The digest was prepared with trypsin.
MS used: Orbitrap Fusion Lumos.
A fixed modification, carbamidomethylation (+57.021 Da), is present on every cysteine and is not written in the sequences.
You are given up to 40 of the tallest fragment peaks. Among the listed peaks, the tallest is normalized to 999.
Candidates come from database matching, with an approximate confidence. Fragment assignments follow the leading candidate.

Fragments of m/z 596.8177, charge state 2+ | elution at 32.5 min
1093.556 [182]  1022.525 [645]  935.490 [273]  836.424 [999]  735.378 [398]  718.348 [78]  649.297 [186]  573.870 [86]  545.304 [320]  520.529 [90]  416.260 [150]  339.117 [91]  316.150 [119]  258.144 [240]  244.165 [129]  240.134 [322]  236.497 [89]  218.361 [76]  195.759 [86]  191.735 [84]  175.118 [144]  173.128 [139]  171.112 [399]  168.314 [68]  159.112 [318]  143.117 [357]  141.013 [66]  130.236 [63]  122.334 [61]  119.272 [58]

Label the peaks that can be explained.
y1 = 175.12, y3 = 416.26, y4 = 545.30, y5 = 735.38, y6 = 836.42, y7 = 935.49, y8 = 1022.53, y9 = 1093.56, b2 = 171.11, b3 = 258.14, y5-NH3 = 718.35, b3-H2O = 240.13, a2 = 143.12

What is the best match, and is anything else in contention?
- VASVTW[Trp->Kynurenin]EQIR | fairly confident, 90%

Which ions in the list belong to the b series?
b2 and b3.